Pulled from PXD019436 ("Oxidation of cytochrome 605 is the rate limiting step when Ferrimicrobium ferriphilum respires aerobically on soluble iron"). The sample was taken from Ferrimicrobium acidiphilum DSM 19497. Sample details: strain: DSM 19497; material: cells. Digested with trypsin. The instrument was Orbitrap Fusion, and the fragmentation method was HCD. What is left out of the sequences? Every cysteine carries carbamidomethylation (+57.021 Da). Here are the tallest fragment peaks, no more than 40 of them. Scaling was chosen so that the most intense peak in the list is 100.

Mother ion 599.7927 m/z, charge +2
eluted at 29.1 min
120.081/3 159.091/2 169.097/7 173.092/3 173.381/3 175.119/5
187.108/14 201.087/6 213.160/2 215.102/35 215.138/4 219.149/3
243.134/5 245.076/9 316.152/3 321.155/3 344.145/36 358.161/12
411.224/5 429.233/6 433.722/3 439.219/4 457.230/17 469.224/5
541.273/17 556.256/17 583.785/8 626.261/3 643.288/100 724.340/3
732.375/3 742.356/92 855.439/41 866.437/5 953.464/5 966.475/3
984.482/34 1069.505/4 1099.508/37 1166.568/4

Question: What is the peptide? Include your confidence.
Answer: VDELVSSMYR
Confidence in the match: 0.99

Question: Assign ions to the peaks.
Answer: 175.119 [y1] | 187.108 [a2] | 213.160 [internal LV] | 215.102 [b2] | 215.138 [internal EL-CO] | 243.134 [internal EL] | 245.076 [internal DE] | 316.152 [a3] | 321.155 [y2-NH3] | 344.145 [b3] | 358.161 [internal DEL] | 429.233 [a4] | 439.219 [b4-H2O] | 457.230 [b4] | 469.224 [y3] | 556.256 [y4] | 626.261 [y5-NH3] | 643.288 [y5] | 724.340 [y6-H2O] | 742.356 [y6] | 855.439 [y7] | 966.475 [y8-H2O] | 984.482 [y8] | 1099.508 [y9]

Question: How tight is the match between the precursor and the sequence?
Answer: Error +0.7 ppm vs. calculated m/z 599.7923.

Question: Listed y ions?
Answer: y1, y3, y4, y5, y6, y7, y8 and y9.

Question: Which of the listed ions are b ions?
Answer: b2, b3 and b4.